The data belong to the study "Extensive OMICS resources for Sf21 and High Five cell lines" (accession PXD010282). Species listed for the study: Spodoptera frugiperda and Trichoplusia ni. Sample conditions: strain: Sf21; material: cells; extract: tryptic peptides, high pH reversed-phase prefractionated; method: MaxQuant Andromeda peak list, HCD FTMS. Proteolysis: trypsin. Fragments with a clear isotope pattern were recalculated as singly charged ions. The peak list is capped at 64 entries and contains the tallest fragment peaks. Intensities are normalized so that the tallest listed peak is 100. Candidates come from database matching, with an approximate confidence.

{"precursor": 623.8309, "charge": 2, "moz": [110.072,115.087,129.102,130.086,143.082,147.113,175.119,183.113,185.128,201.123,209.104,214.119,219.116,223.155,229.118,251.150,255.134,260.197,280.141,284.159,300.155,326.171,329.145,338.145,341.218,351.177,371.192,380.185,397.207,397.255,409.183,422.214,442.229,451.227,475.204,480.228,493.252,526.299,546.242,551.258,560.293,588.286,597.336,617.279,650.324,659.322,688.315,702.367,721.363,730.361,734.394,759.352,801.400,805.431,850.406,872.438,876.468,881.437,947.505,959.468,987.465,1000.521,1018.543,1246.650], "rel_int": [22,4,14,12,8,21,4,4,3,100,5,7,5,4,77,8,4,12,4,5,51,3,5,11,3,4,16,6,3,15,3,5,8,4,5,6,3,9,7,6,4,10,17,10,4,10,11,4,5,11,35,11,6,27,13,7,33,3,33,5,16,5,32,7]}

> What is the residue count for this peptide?
A total of 12 residues.

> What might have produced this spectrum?
* DLAAAAHAEHIK	confident, 99%

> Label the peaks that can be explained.
147.113 y1, 260.197 y2, 397.255 y3, 526.299 y4, 597.336 y5, 734.394 y6, 805.431 y7, 876.468 y8, 947.505 y9, 1018.543 y10, 229.118 b2, 300.155 b3, 371.192 b4, 442.229 b5, 650.324 b7, 721.363 b8, 850.406 b9, 987.465 b10, 129.102 y1-H2O, 130.086 y1-NH3, 201.123 a2, 959.468 a10, 1246.650 precursor, 115.087 int AA-CO, 143.082 int AA, 185.128 int LA, 209.104 int AH, 214.119 int AAA, 223.155 int HI-CO, 251.150 int HI, 280.141 int AAH, 338.145 int HAE, 351.177 int AAAH, 409.183 int AHAE, 451.227 int AEHI, 475.204 int HAEH, 110.072 imm. H